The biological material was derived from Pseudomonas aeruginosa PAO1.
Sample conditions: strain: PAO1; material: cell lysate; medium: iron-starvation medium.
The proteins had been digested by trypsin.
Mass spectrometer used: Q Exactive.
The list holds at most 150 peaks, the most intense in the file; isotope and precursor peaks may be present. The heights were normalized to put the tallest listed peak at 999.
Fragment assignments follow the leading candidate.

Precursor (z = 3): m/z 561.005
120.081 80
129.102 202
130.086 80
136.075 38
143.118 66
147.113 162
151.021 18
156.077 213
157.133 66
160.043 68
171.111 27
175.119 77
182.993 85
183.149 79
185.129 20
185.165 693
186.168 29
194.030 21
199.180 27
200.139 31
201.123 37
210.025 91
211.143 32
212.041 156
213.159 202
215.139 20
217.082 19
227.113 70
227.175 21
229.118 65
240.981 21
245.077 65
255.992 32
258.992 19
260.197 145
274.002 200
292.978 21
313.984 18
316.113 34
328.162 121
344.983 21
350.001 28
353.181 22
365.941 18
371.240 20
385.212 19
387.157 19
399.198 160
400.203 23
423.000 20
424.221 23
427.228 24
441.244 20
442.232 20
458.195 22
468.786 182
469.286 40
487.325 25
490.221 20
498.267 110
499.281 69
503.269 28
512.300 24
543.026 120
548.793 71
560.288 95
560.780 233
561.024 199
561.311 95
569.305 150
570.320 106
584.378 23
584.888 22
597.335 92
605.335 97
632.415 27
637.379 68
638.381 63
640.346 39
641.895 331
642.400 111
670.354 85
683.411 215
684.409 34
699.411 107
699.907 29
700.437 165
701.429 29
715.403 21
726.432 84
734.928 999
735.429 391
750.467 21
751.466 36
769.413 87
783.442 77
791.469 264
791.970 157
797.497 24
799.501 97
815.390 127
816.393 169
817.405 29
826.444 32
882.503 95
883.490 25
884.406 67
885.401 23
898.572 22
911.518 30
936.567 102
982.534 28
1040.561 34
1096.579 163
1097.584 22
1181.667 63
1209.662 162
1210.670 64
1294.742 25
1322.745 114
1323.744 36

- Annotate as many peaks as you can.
  147.113: y1+ +K; 260.197: y2+ +I; 487.325: y4+ +NL; 700.437: y7+ +GGV; 799.501: y8+ +V; 898.572: y9+ +V; 584.378: y11++ +RL; 641.895: y12++ +D; 699.411: y13++ +D; 734.928: y14++ +A; 791.469: y15++ +L; 213.159: b2+ +VL; 670.354: b6+; 783.442: b7+ +L; 882.503: b8+ +V; 129.102: y1-H2O+; 130.086: y1-NH3+; 683.411: y7-NH3+; 185.165: a2+; 157.133: internal LA-CO; 185.129: internal LA; 199.180: internal LI-CO; 227.175: internal LI; 328.162: internal GGVN; 186.168: a2+ isotope; 642.400: y12++ isotope; 684.409: y7-NH3+ isotope; 699.907: y13++ isotope; 735.429: y14++ isotope; 791.970: y15++ isotope

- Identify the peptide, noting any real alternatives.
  {"VLADDRLVVGGVNLIK": "99%"}

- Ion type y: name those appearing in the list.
  y1, y2, y4, y7, y8, y9, y11, y12, y13, y14 and y15.

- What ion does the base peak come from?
  Identity of m/z 734.928: y14++ - the last 14 residues (ADDRLVVGGVNLIK), charge 2+.

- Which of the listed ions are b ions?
  b2, b6, b7 and b8.